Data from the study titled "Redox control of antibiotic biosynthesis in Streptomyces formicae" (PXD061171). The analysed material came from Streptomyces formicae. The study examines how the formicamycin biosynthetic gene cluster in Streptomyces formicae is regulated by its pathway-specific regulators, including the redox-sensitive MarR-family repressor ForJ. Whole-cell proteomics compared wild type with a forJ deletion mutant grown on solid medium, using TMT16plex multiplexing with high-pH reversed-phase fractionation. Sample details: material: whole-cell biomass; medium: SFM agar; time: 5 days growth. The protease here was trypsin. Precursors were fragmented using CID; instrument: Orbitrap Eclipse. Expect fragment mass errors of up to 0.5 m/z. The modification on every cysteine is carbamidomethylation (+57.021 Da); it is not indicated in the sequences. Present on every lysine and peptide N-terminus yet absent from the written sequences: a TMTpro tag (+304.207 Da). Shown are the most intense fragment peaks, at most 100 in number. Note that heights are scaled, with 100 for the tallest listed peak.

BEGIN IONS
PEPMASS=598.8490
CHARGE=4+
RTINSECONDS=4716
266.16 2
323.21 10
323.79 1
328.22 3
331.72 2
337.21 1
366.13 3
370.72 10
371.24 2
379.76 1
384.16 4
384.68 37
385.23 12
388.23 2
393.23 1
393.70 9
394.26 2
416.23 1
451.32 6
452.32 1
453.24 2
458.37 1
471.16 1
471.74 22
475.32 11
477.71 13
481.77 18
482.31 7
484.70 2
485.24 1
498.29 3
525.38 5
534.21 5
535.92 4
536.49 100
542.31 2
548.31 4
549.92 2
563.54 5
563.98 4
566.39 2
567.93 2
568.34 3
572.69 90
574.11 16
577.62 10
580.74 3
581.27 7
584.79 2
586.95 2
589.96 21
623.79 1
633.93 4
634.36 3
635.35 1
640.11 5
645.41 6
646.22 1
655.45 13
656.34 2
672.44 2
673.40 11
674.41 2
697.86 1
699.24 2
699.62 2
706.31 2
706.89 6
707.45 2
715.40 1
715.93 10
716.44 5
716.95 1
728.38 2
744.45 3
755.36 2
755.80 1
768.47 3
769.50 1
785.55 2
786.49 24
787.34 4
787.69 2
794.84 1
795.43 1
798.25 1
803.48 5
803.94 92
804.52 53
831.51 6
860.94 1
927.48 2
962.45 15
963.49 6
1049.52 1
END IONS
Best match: AVPTLPDKPDYEGILR
Confidence in the match: near certain, 99%
Runners-up: none
Mods: only the fixed ones
Explained intensity: 42%
Cleavages seen: 4 of 15
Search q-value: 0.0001
Protein match: Chaperone protein DnaK (KY5_6294c, A0A291QIA0)
Taxon: Streptomyces formicae
Measured neutral mass: 2391.367 Da
Peak identities:
m/z 536.49: y11+++
m/z 803.94: y11++
m/z 786.49: b5
m/z 481.77: y8++
m/z 574.11: y12+++
m/z 962.45: y8
m/z 655.45: b4-H2O
m/z 673.40: b4
m/z 475.32: b2
m/z 715.93: b8++
m/z 393.70: b5++
m/z 963.49: y8 isotope
m/z 787.34: b5 isotope
m/z 768.47: b5-H2O
m/z 656.34: b4-H2O isotope
m/z 674.41: b4 isotope
m/z 769.50: b5-H2O isotope